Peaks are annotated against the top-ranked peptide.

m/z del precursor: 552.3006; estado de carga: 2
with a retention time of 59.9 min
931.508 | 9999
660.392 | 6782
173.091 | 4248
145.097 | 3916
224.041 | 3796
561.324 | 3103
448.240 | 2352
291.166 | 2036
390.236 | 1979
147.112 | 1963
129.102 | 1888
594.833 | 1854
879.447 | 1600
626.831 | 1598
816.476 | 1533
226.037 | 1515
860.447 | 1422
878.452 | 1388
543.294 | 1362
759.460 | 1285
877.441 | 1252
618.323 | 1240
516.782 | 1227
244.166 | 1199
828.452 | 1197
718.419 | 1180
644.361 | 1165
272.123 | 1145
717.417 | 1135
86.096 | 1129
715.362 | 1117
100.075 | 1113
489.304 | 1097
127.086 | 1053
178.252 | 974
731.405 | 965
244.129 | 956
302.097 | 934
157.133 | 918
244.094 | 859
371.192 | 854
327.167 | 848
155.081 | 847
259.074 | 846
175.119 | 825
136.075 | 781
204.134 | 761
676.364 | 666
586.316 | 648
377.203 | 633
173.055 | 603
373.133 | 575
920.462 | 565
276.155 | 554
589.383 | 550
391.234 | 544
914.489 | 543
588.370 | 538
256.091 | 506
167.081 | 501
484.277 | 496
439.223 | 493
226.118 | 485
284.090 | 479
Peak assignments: 86.10 imm. L/I; 129.10 y1-H2O+; 145.10 a2+; 147.11 y1+; 155.08 b2-H2O+; 173.06 int(N(+0.98)G); 173.09 b2+; 272.12 int(N(+0.98)GV); 276.16 y2+; 371.19 int(N(+0.98)GVV); 377.20 y3+; 448.24 y4+; 516.78 y10++; 543.29 parent-H2O++; 561.32 y5+; 660.39 y6+; 759.46 y7+; 816.48 y8+; 828.45 b9+; 914.49 y9-NH3+; 931.51 y9+
Rank 1: ATN(+0.98)GVVIATEK [high, 99%]
Molecular formula: C47H82N12O18
Theoretical neutral mass: 1102.5870 Da
Matched intensity: 51%
Stretches of unproven order: none

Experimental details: Conditions of this sample: organism: Saccharomyces cerevisiae. Cleaved with trypsin. Fragmentation by HCD.